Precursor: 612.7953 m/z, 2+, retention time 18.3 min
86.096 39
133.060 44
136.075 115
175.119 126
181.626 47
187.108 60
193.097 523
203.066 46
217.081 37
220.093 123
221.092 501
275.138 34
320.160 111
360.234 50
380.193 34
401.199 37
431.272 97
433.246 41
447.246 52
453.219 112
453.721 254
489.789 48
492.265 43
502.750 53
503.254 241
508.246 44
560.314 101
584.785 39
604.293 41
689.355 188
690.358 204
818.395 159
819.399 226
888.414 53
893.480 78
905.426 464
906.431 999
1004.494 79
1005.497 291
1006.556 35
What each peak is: imm(Y) = 136.075, y1 = 175.119, int VS = 187.108, a2 = 193.097, int SE = 217.081, b2 = 221.092, b3 = 320.160, y3 = 360.234, y4 = 431.272, y8++ = 453.219, y9++ = 502.750, y5 = 560.314, y6 = 689.355, y7 = 818.395, y8 = 905.426, y9 = 1004.494
Assignment: GYVSEEEAGKR
Estimated confidence: 99%
Next best: none in contention
Mods: none; Precursor error: -1.8 ppm; Bonds covered: 8 of 10; Residues the ladder does not order: G1-Y2, G9-K10

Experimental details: The sample was taken from Arabidopsis thaliana. Recorded for this sample: genotype: DCS2 overexpression (YFP tag); treatment: immunoprecipitation bait DCS2 (YFP tag). Protease used: trypsin. Note that the data were acquired on Orbitrap Fusion with HCD fragmentation.